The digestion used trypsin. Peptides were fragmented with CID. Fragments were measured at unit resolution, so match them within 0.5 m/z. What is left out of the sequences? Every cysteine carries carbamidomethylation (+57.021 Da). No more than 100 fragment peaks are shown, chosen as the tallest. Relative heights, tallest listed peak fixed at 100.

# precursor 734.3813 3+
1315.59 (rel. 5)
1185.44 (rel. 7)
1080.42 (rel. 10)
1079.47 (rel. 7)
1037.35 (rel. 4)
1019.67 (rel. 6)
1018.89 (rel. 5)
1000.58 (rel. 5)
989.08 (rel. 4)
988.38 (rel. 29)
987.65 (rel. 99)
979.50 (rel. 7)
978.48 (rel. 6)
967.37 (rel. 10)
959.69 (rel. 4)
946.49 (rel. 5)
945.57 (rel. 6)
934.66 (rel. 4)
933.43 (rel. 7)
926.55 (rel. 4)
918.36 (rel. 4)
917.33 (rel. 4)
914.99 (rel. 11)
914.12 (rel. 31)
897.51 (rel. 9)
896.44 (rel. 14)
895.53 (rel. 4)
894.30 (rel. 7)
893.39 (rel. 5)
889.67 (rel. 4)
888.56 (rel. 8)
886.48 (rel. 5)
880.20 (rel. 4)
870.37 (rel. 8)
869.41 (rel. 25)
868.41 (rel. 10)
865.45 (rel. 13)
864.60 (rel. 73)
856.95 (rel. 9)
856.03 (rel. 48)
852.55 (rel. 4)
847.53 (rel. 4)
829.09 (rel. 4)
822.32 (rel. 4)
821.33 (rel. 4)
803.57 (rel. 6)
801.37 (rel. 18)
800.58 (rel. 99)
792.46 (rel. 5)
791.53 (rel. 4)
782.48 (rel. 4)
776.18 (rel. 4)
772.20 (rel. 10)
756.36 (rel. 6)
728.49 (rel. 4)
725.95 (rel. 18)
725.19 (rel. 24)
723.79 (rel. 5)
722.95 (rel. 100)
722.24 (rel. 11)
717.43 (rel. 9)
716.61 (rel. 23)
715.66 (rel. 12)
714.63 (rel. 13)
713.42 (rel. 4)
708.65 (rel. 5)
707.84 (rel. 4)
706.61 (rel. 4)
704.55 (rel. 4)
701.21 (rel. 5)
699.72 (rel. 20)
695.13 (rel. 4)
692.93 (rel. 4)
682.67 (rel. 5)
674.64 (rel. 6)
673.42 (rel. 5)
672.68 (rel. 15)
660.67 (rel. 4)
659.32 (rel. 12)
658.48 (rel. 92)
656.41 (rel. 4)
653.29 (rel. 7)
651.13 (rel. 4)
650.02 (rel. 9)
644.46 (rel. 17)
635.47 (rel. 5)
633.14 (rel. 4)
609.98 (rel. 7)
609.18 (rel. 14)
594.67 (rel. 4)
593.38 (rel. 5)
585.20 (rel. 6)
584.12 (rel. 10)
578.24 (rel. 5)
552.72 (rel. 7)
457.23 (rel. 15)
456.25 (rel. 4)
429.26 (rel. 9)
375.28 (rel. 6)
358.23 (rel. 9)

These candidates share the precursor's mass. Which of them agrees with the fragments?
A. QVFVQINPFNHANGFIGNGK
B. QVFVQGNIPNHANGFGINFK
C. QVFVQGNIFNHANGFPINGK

Answer: B
Compare the matched b and y ions: 11 for A, 20 for B and 14 for C.

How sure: 99%
Peak labels:
y(5) 578.24
y(6) 725.19
y(7) 782.48
y(8) 896.44
y(9) 967.37
y(10)(2+) 552.72
y(12) 1315.59
y(12)(2+) 658.48
y(14)(2+) 772.20
y(15)(2+) 800.58
y(16)(2+) 864.60
y(17)(2+) 914.12
y(18)(2+) 987.65
b(3) 375.28
b(8) 886.48
b(3)-NH3 358.23
b(4)-H2O 456.25
b(4)-NH3 457.23
b(8)-H2O 868.41
b(8)-NH3 869.41
b(12)-H2O(2+) 644.46
b(8)-NH3 iso1 870.37